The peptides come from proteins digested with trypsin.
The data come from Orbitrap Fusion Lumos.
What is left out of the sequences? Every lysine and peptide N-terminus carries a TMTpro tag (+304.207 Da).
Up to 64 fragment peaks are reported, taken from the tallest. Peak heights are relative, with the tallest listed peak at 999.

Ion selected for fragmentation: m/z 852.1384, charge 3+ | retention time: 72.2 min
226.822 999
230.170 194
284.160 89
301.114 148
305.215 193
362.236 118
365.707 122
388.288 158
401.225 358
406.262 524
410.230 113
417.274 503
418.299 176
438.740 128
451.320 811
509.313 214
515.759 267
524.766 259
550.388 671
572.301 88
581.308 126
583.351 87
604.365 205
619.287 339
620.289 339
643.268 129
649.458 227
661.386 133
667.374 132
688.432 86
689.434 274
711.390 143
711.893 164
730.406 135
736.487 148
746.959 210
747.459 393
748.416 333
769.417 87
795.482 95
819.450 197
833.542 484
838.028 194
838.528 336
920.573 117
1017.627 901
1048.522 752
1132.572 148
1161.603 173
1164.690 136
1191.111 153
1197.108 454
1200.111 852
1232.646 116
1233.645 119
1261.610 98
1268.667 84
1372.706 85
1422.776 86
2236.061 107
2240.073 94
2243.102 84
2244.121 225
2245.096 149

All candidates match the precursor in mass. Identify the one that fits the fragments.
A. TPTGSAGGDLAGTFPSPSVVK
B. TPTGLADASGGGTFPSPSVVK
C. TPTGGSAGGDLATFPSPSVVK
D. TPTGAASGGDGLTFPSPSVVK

TPTGSAGGDLAGTFPSPSVVK, labeled A. Per candidate, the matched b and y ions number 18 for A, 14 for B, 13 for C and 13 for D.

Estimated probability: 99%
Marked peaks: 284.160 (internal PSV), 301.114 (internal AGGD), 305.215 (tag ion), 406.262 (b1), 417.274 (y5++), 451.320 (y1), 509.313 (y7++), 550.388 (y2), 604.365 (b3), 649.458 (y3), 661.386 (b4), 730.406 (b5-H2O), 736.487 (y4), 748.416 (b5), 819.450 (b6), 833.542 (y5), 920.573 (y6), 1017.627 (y7), 1048.522 (b9), 1161.603 (b10), 1164.690 (y8), 1232.646 (b11), 1233.645 (b11 M+1), 1372.706 (b13-H2O)